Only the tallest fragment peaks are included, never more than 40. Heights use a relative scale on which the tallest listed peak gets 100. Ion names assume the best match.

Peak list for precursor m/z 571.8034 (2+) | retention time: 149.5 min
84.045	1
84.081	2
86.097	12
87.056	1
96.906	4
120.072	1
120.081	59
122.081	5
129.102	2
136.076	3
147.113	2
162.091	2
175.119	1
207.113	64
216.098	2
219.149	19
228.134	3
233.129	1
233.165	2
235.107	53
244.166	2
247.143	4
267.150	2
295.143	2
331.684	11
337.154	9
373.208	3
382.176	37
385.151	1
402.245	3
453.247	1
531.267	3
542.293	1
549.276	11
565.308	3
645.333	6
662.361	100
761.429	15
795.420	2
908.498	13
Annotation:
m/z 86.097: immonium L/I
m/z 87.056: immonium N
m/z 120.081: immonium F
m/z 136.076: immonium Y
m/z 207.113: a_2
m/z 219.149: int(FV-CO)
m/z 235.107: b_2
m/z 247.143: int(FV)
m/z 267.150: int(FF-CO)
m/z 295.143: int(FF)
m/z 331.684: y_5++
m/z 382.176: b_3
m/z 402.245: y_3
m/z 531.267: int(PYNR)
m/z 565.308: y_4
m/z 645.333: y_5-NH3
m/z 662.361: y_5
m/z 761.429: y_6
m/z 908.498: y_7
Top candidate: SFFVPYNRL
P(correct): 99%
PTMs: none | Molecular formula: C56H79N13O13 | Calculated monoisotopic mass: 1141.5920 Da | Share of listed intensity explained: 87% | Bond coverage: 5 of 8 | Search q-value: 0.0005 | Observed mass: 1141.592 Da | Cleavage: one end was not made by the enzyme | Order not shown by the fragments: S1-F2, N7-L9

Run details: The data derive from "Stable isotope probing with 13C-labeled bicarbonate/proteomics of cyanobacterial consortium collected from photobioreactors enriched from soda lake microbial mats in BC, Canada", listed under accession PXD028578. The analysed material came from Phormidium sp. OSCR. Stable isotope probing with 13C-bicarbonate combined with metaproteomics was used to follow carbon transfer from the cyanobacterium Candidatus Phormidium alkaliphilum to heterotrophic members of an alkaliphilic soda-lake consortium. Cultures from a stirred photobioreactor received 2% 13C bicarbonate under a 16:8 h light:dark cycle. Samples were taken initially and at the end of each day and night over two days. Digestion protease: trypsin. Acquisition: HCD on Q Exactive.